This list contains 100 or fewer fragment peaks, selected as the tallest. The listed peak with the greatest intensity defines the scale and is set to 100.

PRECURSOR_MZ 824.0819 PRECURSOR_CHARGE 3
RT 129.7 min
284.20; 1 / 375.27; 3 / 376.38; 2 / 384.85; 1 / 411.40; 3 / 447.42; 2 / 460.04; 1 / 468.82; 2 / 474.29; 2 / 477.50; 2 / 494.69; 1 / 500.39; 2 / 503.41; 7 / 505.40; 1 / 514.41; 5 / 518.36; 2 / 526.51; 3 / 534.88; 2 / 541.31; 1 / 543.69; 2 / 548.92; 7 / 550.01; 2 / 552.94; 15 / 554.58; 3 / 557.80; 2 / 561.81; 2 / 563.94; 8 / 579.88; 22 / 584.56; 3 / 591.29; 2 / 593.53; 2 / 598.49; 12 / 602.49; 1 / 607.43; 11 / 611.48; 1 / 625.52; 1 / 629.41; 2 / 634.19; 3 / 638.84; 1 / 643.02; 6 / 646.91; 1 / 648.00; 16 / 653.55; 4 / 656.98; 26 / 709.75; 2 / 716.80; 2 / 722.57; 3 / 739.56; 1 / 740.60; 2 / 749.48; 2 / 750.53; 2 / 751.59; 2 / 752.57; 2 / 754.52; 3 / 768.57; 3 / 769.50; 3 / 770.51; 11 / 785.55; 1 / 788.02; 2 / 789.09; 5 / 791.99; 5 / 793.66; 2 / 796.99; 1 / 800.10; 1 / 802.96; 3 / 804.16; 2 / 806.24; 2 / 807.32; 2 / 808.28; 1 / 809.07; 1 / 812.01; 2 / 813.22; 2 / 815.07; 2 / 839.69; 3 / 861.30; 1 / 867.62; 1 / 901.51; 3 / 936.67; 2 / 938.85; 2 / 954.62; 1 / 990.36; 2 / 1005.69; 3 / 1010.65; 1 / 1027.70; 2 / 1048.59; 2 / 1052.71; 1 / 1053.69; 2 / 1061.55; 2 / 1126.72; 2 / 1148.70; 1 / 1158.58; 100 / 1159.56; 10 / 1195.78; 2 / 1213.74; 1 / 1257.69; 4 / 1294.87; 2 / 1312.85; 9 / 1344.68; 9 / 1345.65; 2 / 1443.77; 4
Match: K(+229.16)PVVDC(+57.02)VVSVPC(+57.02)FYTDAER 80%; (+229.16)-KPVVDC(+57.02)VVSVPC(+57.02)FYTDAER 20%
The doubt is over which residue is modified.
From protein: Heat shock 70 kDa protein 4 (HSPA4, P34932) | Residues: 135-153 | Taxon: Homo sapiens | Observed mass: 2469.224 Da
Assignments, assuming the first:
375.27	y_3
514.41	b_7²⁺
526.51	a_3
554.58	b_3
563.94	b_8²⁺
579.88	y_9²⁺
598.49	b_9-H2O²⁺
607.43	b_9²⁺
629.41	y_10²⁺
648.00	b_10-H2O²⁺
653.55	b_4
656.98	b_10²⁺
722.57	y_12²⁺
754.52	y_6
768.57	b_5
901.51	y_7
1061.55	y_8
1158.58	y_9
1159.56	y_9 13C
1195.78	b_9-H2O
1257.69	y_10
1294.87	b_10-H2O
1312.85	b_10
1344.68	y_11
1345.65	y_11 13C
1443.77	y_12

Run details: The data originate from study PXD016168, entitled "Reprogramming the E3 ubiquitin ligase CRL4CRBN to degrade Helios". The material is from Homo sapiens. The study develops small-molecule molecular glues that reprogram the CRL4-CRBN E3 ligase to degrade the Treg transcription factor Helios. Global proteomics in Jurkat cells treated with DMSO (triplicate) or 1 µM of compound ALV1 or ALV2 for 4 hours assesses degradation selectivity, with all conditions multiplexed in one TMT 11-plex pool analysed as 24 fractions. Recorded for this sample: run type: fraction series; strain: Jurkat; material: cells; health: T-cell acute lymphoblastic leukemia cell line; time: 4 hours; tmt channels: vehicle (DMSO) x3, ALV1 1 µM, ALV2 1 µM; fraction: 17. Proteins were subjected to digestion with trypsin. The fragmentation method was CID, and the measurements were made on Orbitrap Fusion Lumos. Fragments were measured at unit resolution, so match them within 0.5 m/z.